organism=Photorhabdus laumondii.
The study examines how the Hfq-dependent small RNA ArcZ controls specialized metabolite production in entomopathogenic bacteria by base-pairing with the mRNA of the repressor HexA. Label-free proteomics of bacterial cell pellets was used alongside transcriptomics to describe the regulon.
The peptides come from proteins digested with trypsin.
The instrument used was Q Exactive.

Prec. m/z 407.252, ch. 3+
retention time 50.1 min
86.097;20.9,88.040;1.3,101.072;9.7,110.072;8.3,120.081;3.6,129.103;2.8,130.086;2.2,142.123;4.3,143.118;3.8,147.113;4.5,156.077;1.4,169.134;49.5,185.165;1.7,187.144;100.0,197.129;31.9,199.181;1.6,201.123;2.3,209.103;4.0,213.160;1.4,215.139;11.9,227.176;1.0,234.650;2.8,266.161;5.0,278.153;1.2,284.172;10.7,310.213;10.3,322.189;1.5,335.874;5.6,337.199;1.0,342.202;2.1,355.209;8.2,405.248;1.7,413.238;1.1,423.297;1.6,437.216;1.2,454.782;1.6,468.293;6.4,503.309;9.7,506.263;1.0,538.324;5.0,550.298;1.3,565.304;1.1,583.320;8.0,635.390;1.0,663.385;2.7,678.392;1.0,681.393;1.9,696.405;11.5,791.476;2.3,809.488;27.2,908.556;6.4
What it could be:
  TIPVLLDIAHK, 99%
PTMs: none
Formula: C57H98N14O15
Calculated mass: 1218.7336 Da
Share of listed intensity explained: 80%
Peaks accounted for: 86.097 is Imm-L/I | 88.040 is Imm-D | 110.072 is Imm-H | 129.103 is y1-18 | 130.086 is y1-17 | 147.113 is y1 | 185.165 is VL-28 internal | 187.144 is a2 | 197.129 is b2-18 | 199.181 is LL-28 internal | 209.103 is AH internal | 213.160 is VL internal | 215.139 is b2 | 227.176 is LL internal | 234.650 is y4^2 | 266.161 is y2-18 | 284.172 is y2 | 310.213 is IPV internal | 322.189 is IAH internal | 335.874 is y9^3 | 337.199 is y3-18 | 342.202 is LLD internal | 355.209 is y3 | 405.248 is y7^2 | 413.238 is LDIA internal | 423.297 is IPVL internal | 437.216 is DIAH internal | 454.782 is y8^2 | 468.293 is y4 | 503.309 is y9^2 | 538.324 is PVLLD internal | 565.304 is y5-18 | 583.320 is y5 | 678.392 is y6-18 | 696.405 is y6 | 791.476 is y7-18 | 809.488 is y7 | 908.556 is y8